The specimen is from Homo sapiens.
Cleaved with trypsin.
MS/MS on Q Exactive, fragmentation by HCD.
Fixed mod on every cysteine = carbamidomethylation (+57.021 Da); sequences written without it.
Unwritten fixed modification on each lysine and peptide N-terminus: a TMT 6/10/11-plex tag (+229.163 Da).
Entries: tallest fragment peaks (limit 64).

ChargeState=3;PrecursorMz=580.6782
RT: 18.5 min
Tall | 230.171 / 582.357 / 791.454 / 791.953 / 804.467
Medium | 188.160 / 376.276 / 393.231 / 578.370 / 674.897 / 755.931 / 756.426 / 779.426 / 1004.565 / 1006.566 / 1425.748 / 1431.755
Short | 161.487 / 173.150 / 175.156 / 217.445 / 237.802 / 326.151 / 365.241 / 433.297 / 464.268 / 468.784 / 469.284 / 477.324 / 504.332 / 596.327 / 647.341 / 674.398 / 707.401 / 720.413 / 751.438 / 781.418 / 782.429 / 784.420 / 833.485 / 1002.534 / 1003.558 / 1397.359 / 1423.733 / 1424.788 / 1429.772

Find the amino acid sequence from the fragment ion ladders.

Precursor at m/z 580.6782 and 3+, hence neutral mass 1739.013 Da.

y ions read from the C-terminal end; the starting point is water plus a proton (19.018):
y1 376.276: +357.258 = K(+229.16)
y2 477.324: +101.048 = T
y3 578.370: +101.046 = T
y4 707.401: +129.031 = E
y5 804.467: +97.066 = P
Mass difference, last y ion to MH+: 935.55 = an unassigned stretch

b ions: N-terminus first, starting mass one proton (1.007):
b1 393.231: +392.224 = Y with the terminal +229.16
b2 464.268: +71.037 = A

From b 464.268, y 804.467 and the neutral mass: 472.29 = a gap that fits D + K(+229.16) (order open)

Reading, N- to C-terminus: YA<472.29>PETTK (unresolved stretches are given as masses).

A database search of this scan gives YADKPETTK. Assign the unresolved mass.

- DK(+229.16): calculated 472.285, observed 472.29
Whole peptide: calculated 1739.007 Da, measured 1739.013.

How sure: firm, 99%
Peak annotations: intact tag at 230.171 | y5 at 804.467 | y1 at 376.276 | y3 at 578.370 | b1 at 393.231 | y8^2 M+1 at 674.897 | y2 at 477.324 | a1 at 365.241 | b2 at 464.268 | y4 at 707.401 | y8^2 at 674.398 | b4^2 at 468.784